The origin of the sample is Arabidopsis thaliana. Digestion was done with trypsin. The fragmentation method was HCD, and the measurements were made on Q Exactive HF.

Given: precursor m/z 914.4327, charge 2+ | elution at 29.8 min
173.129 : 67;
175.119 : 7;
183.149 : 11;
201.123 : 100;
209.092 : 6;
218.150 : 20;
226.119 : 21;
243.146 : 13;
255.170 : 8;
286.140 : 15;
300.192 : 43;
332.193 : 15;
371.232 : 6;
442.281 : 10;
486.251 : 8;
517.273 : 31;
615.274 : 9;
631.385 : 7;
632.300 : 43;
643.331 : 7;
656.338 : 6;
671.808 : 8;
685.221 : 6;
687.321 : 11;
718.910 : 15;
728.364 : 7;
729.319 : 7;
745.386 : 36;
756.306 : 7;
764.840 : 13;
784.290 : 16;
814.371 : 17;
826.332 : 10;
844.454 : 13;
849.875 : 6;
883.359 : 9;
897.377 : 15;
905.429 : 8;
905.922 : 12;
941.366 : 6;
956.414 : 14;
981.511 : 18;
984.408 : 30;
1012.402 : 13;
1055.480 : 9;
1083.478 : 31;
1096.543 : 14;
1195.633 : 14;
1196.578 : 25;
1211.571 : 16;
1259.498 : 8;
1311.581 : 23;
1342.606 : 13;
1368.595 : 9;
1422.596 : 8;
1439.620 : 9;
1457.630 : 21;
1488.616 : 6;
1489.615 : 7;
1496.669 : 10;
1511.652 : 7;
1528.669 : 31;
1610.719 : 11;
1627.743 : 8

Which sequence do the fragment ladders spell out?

Precursor m/z 914.4327 at 2+ works out to 1826.851 Da neutral mass.

y series, read from the C-terminus, beginning at water plus a proton (19.018):
y2 218.150: +199.132 = possibly A + K
y3 332.193: +114.043 = N
y5 517.273: +185.080 = possibly A + N, or G + Q
y6 632.300: +115.027 = possibly D
y7 745.386: +113.086 = L/I
y8 844.454: +99.068 = V
y9 981.511: +137.057 = H
y10 1096.543: +115.032 = D
y11 1211.571: +115.028 = D
y12 1342.606: +131.035 = M
y13 1457.630: +115.024 = D
y14 1528.669: +71.039 = A
y15 1627.743: +99.074 = V
Difference between MH+ and the last y ion: 200.12 = possibly L/I + S, or T + V

b series (read from the N-terminus; start 1.007, a proton):
b2 201.123: +200.116 = possibly L/I + S, or T + V
b3 300.192: +99.069 = V
b4 371.232: +71.040 = A
b5 486.251: +115.019 = D
b(n) 984.408: +498.157 = an unresolved gap
b(n) 1083.478: +99.070 = V
b(n) 1311.581: +228.103 = possibly D + L/I, or E + V, or M + P, or N + N
b(n) 1496.669: +185.088 = possibly A + N, or G + Q
b(n) 1610.719: +114.050 = N
Spacing between the final b ion and MH+ minus water: 199.13 = possibly A + K

Result: [gap 200.116]VADMDDHVL[gap 115.027][gap 185.088]N[gap 199.132], incomplete where a mass is shown. L stands for leucine or isoleucine, which have the same mass.

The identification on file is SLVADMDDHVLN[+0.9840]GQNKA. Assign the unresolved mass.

200.116: SL, 200.116 by calculation
115.027: N[+0.9840], 115.027 by calculation
185.088: GQ, 185.080 by calculation
199.132: KA, 199.132 by calculation
Calculated mass 1826.847 Da; observed 1826.851 Da.

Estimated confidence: 99%
Ions assigned:
173.13: a2
201.12: b2
218.15: y2
243.15: NK internal
286.14: VAD internal
300.19: b3
332.19: y3
371.23: b4
486.25: b5
517.27: y5
615.27: y6-NH3
632.30: y6
671.81: y12 2+
728.36: y7-NH3
729.32: y13 2+
745.39: y7
764.84: y14 2+
814.37: y15 2+
844.45: y8
905.43: prec-H2O 2+
905.92: prec-NH3 2+
956.41: a9
981.51: y9
984.41: b9
1055.48: a10
1083.48: b10
1096.54: y10
1211.57: y11
1311.58: b12
1342.61: y12
1439.62: y13-H2O
1457.63: y13
1496.67: b14
1511.65: y14-NH3
1528.67: y14
1610.72: b15
1627.74: y15